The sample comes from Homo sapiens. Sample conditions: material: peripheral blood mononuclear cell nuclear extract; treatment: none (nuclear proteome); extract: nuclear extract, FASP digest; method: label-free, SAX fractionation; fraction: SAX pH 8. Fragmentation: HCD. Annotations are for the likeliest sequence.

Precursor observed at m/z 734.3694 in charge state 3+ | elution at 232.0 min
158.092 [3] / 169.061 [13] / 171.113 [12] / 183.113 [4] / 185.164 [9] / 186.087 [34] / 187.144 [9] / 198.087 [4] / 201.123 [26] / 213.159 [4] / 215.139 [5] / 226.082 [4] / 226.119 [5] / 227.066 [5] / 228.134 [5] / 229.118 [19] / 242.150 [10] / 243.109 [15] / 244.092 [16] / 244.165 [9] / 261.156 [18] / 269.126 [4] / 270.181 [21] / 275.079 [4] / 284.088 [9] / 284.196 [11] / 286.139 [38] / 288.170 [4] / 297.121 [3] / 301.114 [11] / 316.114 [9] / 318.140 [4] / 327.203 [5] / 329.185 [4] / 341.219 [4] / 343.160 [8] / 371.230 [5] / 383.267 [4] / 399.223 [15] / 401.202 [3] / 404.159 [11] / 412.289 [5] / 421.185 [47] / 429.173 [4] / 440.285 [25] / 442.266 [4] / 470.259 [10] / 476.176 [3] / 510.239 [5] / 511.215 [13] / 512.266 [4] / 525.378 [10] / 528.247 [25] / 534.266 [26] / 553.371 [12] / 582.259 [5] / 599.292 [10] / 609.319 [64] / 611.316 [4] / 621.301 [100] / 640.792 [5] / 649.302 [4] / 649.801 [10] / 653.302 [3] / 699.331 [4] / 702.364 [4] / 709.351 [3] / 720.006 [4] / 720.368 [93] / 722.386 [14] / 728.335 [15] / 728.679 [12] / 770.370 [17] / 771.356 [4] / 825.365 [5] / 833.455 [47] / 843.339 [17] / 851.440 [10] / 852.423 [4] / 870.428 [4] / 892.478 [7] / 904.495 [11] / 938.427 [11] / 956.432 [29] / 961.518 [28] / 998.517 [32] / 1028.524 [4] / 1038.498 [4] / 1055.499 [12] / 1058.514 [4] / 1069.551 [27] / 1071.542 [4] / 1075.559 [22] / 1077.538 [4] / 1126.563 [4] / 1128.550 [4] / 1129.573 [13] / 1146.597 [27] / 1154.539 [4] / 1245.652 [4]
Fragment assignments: 261.156: y2 +NK | 421.185: y3 +C[+57.0215] | 534.266: y4 +I | 621.301: y5 +S | 720.368: y6 +V | 833.455: y7 +L | 904.495: y8 +A | 961.518: y9 +G | 1075.559: y10 +N | 1146.597: y11 +A | 1245.652: y12 +V | 186.087: b2 +GQ | 301.114: b3 +D | 429.173: b4 +Q | 528.247: b5 +V | 843.339: b8 +AED | 956.432: b9 +L | 1055.499: b10 +V | 404.159: y3-NH3 | 702.364: y6-H2O | 1058.514: y10-NH3 | 1129.573: y11-NH3 | 169.061: b2-NH3 | 284.088: b3-NH3 | 510.239: b5-H2O | 511.215: b5-NH3 | 582.259: b6-NH3 | 938.427: b9-H2O | 158.092: a2 | 728.679: precursor-NH3+++ | 171.113: int VA | 183.113: int SI-H2O | 185.164: int LV-CO | 201.123: int SI | 213.159: int LV | 228.134: int QV | 229.118: int DL | 242.150: int GAL | 243.109: int ANG | 244.092: int QD | 275.079: int C[+57.0215]N | 284.196: int LVA | 316.114: int AED | 341.219: int GALV | 343.160: int DQV | 371.230: int ALVS | 399.223: int DLVA
Call: GQDQVAEDLVANGALVSIC[+57.0215]NK [99%]
PTMs: carbamidomethylation on C19; Chemical formula: C91H153N27O34S; Mass error: +3.2 ppm; Source protein: Scaffold protein ILK (ILK, Q13418); Location: 111-131; Measured neutral mass: 2200.086 Da